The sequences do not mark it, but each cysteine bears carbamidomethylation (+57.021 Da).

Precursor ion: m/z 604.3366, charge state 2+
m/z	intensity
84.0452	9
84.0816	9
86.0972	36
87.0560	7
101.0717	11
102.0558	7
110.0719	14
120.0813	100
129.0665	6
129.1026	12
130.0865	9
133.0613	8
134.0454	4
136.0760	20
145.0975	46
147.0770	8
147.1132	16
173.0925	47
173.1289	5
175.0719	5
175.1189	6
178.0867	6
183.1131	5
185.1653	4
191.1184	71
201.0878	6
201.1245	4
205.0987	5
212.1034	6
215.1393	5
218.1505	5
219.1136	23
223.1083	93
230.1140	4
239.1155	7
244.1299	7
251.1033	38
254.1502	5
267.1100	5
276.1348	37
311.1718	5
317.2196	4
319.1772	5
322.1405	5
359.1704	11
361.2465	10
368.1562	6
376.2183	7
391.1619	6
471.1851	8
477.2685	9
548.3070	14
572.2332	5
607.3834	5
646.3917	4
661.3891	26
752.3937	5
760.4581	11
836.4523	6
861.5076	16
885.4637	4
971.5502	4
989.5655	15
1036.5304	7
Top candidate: AFGATVIATAGTK
Estimated confidence: 0.99
Modified residues: none
Calculated mass: 1206.6608 Da
Explained intensity: 61%
Cleavages seen: 9 of 12
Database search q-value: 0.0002
Source protein: Enoyl reductase (ER) domain-containing protein (SMACR_01624, A0A8S9A326)
Taxon: Sordaria macrospora
Stretches of unproven order: A1-F2, A10-T12
Peak labels: immonium K-NH3 at 84.0816 | immonium L/I at 86.0972 | internal GA-CO at 101.0717 | immonium F at 120.0813 | internal GA at 129.0665 | y1-H2O at 129.1026 | y1-NH3 at 130.0865 | internal AT-CO at 145.0975 | y1 at 147.1132 | internal AT at 173.0925 | internal TV-CO at 173.1289 | internal TV-H2O at 183.1131 | a2 at 191.1184 | internal TV at 201.1245 | internal FG at 205.0987 | internal GAT-H2O at 212.1034 | b2 at 219.1136 | internal GAT at 230.1140 | internal ATA at 244.1299 | b3 at 276.1348 | y4 at 376.2183 | y5 at 477.2685 | y6 at 548.3070 | y7 at 661.3891 | y8 at 760.4581 | y9 at 861.5076 | y11-H2O at 971.5502 | y11 at 989.5655

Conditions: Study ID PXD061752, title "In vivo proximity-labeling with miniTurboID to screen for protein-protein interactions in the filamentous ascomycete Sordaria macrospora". Source species: Sordaria macrospora. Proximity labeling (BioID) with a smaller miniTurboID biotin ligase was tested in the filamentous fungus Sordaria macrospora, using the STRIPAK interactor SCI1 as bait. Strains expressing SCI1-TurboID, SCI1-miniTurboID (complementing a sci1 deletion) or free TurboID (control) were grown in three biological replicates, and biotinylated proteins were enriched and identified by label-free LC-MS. Recorded for this sample: material: mycelium, biotin affinity-enriched proteins; medium: Biomalt maize medium. Digestion of the proteins employed trypsin. Instrument: Q Exactive HF. Peaks come from MaxQuant's processed lists, in which most multiply charged fragments are given as 1+.